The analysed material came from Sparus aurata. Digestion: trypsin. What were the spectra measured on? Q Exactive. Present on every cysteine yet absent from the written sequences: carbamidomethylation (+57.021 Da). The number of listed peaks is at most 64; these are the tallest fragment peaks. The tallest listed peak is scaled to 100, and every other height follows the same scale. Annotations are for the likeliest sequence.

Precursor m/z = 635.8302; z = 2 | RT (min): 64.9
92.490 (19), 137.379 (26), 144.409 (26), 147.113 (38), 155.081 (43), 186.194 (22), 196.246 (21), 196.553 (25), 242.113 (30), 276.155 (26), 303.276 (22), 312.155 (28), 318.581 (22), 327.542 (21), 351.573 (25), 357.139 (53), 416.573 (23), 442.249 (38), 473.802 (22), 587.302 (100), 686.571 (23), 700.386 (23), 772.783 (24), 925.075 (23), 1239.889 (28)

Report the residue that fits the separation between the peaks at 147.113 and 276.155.
The separation is 129.042, consistent with glutamate (E) at residue mass 129.043.

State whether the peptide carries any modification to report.
The answer is no.

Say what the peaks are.
147.113 (y(1) +K), 276.155 (y(2) +E), 587.302 (y(5) +PDV), 700.386 (y(6) +I), 155.081 (b(2) +PG), 242.113 (b(3) +S), 357.139 (b(4) +D), 312.155 (int. PDV)

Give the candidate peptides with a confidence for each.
{"PGSDTIIPDVEK": "confident"}

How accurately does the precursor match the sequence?
We calculate m/z 635.8299, so the error is +0.5 ppm.

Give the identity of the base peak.
The ion at m/z 587.302 is y(5), corresponding to the last 5 residues (PDVEK), charge 1+.